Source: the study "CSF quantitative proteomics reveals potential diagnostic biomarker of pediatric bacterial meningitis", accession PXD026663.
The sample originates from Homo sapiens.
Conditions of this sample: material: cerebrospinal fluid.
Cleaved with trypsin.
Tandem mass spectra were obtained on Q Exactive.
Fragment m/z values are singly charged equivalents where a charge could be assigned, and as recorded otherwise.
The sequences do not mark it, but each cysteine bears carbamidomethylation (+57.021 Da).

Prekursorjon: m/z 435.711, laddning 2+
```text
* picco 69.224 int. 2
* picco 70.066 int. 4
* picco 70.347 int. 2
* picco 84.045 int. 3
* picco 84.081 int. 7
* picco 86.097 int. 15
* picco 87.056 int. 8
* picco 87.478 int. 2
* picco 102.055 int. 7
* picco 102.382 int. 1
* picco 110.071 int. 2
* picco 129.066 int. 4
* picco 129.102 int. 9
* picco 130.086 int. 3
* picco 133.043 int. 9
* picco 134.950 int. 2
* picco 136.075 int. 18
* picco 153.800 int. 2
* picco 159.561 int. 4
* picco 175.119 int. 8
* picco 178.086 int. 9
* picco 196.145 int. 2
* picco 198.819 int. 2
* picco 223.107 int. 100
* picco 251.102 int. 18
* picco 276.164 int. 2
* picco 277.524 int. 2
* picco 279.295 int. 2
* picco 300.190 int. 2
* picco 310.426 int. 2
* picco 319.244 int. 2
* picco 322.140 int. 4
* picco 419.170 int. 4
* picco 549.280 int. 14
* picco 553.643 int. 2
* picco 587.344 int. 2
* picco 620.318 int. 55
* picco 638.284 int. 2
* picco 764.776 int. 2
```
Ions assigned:
ion	m/z
y1	175.119
y2	276.164
y4	549.280
y5	620.318
b2	251.102
b3	322.140
y3-NH3	419.170
a2	223.107
imm(L/I)	86.097
imm(C(cam))	133.043
imm(Y)	136.075
Sequence: SYALCTR (95%)
Modified residues: only the fixed ones
Elemental formula: C36H59N11O12S
Intensity explained: 73%
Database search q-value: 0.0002
Measured neutral mass: 869.407 Da
Residues the ladder does not order: S1-Y2, L4-C5